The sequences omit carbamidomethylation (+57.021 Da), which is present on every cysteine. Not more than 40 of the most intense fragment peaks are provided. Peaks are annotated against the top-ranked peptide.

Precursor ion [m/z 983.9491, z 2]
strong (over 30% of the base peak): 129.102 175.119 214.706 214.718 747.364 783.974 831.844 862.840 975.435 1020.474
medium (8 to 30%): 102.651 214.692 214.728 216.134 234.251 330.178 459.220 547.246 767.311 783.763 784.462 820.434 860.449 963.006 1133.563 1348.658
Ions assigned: 175.119 is y1 +R | 547.246 is y4 +NEE | 747.364 is y6 +SL | 860.449 is y7 +L | 1020.474 is y8 +C | 1133.563 is y9 +L | 1348.658 is y11 +SQ | 216.134 is b2 +SK | 330.178 is b3 +N | 459.220 is b4 +E | 975.435 is p-NH3²⁺
Putative peptide: SKNECSQLCLSLNEER
Match confidence: confident, 99%
Modified residues: only the fixed ones
Theoretical neutral mass: 1965.8884 Da
Precursor mass error: -2.4 ppm
Intensity explained: 38%
Bond coverage: 10 of 15
Protein match: Leucine zipper protein 1 (Luzp1, Q8R4U7)
Organism: Mus musculus
Neutral mass: 1965.884 Da
Residues the ladder does not order: S1-K2, S6-Q7, S11-L12, N13-E15

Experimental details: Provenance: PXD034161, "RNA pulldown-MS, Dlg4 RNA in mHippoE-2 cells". Species of origin: Mus musculus. Sample conditions: strain: mHippoE-2; material: hippocampal cell line lysate; extract: RNA pulldown, streptavidin-agarose, biotin elution. Cleaved with trypsin. The mass spectrometer used for acquisition was Q Exactive HF.